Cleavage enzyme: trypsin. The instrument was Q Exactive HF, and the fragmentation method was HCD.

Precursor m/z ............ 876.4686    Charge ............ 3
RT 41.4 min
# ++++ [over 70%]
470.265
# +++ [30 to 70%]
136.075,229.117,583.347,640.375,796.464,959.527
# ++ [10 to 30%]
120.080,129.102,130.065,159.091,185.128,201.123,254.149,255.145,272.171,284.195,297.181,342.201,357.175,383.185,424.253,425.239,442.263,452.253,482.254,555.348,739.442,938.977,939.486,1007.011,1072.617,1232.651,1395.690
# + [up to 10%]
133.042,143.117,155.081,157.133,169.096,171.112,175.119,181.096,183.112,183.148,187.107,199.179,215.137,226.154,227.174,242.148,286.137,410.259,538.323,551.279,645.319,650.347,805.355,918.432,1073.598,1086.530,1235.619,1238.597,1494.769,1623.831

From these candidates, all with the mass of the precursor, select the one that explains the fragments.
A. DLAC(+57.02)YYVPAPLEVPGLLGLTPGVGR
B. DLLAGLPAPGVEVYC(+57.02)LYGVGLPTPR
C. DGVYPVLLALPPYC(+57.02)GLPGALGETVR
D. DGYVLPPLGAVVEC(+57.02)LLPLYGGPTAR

Best fit: B
How many b and y ions match? 3 for A, 16 for B, 1 for C and 2 for D.

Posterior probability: 0.99
Peak identities: 175.119: y1 | 272.171: y2 | 640.375: y6 | 739.442: y7 | 796.464: y8 | 959.527: y9 | 1072.617: y10 | 1232.651: y11 | 1395.690: y12 | 1494.769: y13 | 1623.831: y14 | 938.977: y17²⁺ | 229.117: b2 | 342.201: b3 | 470.265: b5 | 583.347: b6 | 255.145: y2-NH3 | 452.253: b5-H2O | 201.123: a2 | 442.263: a5 | 555.348: a6 | 143.117: int GL-CO | 155.081: int PG | 157.133: int LA-CO | 169.096: int PA | 171.112: int GL | 185.128: int LA | 199.179: int LL-CO | 227.174: int LL | 242.148: int LAG | 254.149: int PGV | 286.137: int GVE | 551.279: int PAPGVE | 645.319: int PGVEVY | 133.042: imm. C(cam) | 136.075: imm. Y | 939.486: y17²⁺ isotope